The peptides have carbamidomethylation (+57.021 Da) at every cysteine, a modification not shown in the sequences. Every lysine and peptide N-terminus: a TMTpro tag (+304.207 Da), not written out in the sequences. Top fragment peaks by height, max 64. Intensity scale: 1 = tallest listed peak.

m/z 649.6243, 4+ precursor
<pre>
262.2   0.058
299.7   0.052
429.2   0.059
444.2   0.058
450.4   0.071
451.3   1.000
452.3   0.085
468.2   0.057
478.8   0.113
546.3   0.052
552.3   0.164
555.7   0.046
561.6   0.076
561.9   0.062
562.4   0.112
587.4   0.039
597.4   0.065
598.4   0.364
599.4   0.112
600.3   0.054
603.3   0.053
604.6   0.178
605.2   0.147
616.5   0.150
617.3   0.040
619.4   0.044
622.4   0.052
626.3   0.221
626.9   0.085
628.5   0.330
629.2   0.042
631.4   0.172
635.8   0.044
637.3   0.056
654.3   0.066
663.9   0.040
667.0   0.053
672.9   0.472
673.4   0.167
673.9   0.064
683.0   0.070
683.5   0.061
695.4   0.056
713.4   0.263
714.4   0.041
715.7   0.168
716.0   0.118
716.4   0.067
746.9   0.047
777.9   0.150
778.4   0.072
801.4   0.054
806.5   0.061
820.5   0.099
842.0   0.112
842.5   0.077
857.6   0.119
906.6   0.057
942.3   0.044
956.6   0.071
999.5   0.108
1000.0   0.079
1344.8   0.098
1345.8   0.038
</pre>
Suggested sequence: LGATPIVM[Oxidation]QLPIGAEADFK
ID confidence: firm, 99%
Lower-ranked matches: none found
Modified residues: oxidation on M8 | Chemical formula: C106[13C]14H197N23[15N]4O33S | Bonds covered: 13 of 18 | Protein match: Elongation factor G (fusA, A0A291QDD4) | Location: 160-178 | Neutral mass: 2594.468 Da
Annotated peaks: 451.3 y1; 598.4 y2; 713.4 y3; 626.3 y9++; 683.0 y10++; 746.9 y11++; 820.5 y12++; 546.3 b3; 857.6 b6; 956.6 b7; 478.8 b7++; 552.3 b8++; 616.5 b9++; 1344.8 b10; 672.9 b10++; 777.9 b12++; 806.5 b13++; 842.0 b14++; 906.6 b15++; 942.3 b16++; 999.5 b17++; 695.4 y3-H2O; 663.9 b10-H2O++; 452.3 y1 isotope; 599.4 y2 isotope; 714.4 y3 isotope; 1345.8 b10 isotope

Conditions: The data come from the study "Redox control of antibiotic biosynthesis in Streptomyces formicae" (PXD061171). In terms of species, the sample is from Streptomyces formicae. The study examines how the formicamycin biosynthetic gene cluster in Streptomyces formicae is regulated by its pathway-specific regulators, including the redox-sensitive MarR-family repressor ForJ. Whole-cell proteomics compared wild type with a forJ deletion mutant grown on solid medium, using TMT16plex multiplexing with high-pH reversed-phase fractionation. The sample: material: whole-cell biomass; medium: SFM agar; time: 5 days growth. Proteins were cut into peptides with trypsin. Acquisition: CID on Orbitrap Eclipse. Fragment m/z values are accurate only to about 0.5.